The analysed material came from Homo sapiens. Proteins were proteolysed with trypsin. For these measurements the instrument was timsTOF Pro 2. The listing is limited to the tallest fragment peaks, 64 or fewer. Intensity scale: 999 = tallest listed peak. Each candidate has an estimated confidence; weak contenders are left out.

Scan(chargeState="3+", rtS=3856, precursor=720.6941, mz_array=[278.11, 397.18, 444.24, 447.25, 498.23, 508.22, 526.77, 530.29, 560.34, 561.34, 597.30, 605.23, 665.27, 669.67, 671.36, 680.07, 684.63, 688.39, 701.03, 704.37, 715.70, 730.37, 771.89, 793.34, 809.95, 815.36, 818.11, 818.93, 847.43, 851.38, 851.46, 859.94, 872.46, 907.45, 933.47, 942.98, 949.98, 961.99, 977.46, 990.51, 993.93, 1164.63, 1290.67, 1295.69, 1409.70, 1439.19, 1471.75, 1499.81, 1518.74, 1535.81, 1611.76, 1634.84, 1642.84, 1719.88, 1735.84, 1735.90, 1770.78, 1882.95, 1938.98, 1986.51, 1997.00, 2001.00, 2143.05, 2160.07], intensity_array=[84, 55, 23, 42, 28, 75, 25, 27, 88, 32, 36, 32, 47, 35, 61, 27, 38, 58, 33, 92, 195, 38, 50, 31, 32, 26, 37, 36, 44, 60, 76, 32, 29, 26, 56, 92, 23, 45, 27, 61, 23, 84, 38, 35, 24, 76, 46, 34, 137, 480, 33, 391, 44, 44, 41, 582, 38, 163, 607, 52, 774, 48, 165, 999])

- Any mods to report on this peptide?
  None to report.

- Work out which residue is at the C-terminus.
  K (lysine).

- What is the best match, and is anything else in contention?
    YGGFTVQNEANKYQISVNK [99%]

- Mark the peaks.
  b3 (278.11); y4 (447.25); b5-18 (508.22); y5 (560.34); y6-17 (671.36); y6 (688.39); y12^2+ (704.37); y7 (851.46); y15-17^2+ (859.94); y16-17^2+ (933.47); y17-17^2+ (961.99); y18-17^2+ (990.51); y10 (1164.63); y13-17 (1518.74); y13 (1535.81); y14 (1634.84); y15 (1735.90); y16 (1882.95); y18 (1997.00); p (2160.07)

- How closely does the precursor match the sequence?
  m/z calculated: 720.6955. Resulting error: -2.0 ppm.